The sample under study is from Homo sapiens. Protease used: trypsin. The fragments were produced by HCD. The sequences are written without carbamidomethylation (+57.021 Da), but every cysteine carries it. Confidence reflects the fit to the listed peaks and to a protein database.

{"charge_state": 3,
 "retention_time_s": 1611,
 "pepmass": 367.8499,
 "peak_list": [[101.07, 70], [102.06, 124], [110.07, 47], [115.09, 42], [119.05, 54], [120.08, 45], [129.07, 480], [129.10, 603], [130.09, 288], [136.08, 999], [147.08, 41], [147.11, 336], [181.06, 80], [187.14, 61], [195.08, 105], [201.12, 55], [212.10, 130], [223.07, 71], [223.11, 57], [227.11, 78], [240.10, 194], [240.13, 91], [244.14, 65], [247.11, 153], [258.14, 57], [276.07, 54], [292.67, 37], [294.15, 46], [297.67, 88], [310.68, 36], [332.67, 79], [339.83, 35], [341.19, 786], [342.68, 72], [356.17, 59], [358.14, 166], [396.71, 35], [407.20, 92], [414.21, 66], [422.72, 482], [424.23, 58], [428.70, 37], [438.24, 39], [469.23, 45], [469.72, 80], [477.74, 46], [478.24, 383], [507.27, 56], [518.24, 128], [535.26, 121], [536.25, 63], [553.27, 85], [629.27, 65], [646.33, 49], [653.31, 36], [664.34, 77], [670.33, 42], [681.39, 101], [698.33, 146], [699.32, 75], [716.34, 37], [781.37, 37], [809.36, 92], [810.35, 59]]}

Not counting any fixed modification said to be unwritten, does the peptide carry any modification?
The answer is no.

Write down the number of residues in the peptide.
It contains 8 residues.

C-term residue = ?
It is lysine (K).

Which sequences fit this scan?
{"EQYSRYQK": "99%"}

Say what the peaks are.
[(101.07, "Q immonium"), (102.06, "a1"), (129.10, "y1-H2O"), (130.09, "y1-NH3"), (136.08, "Y immonium"), (147.11, "y1"), (240.10, "b2-H2O"), (244.14, "int(SR)"), (258.14, "y2-NH3"), (297.67, "y4 2+"), (332.67, "y5-NH3 2+"), (341.19, "y5 2+"), (407.20, "int(YSR)"), (414.21, "y6-NH3 2+"), (422.72, "y6 2+"), (438.24, "y3"), (477.74, "y7-H2O 2+"), (478.24, "y7-NH3 2+"), (535.26, "int(QYSR)"), (664.34, "y5-NH3"), (809.36, "b6-H2O"), (810.35, "b6-NH3")]

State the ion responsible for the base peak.
That peak, m/z 136.08, is Y immonium: the immonium ion of tyrosine.

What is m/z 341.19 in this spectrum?
The ion at m/z 341.19 is y5 2+, corresponding to the last 5 residues (SRYQK), charge 2+.

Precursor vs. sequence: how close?
With a calculated m/z of 367.8490, the error comes to +2.5 ppm.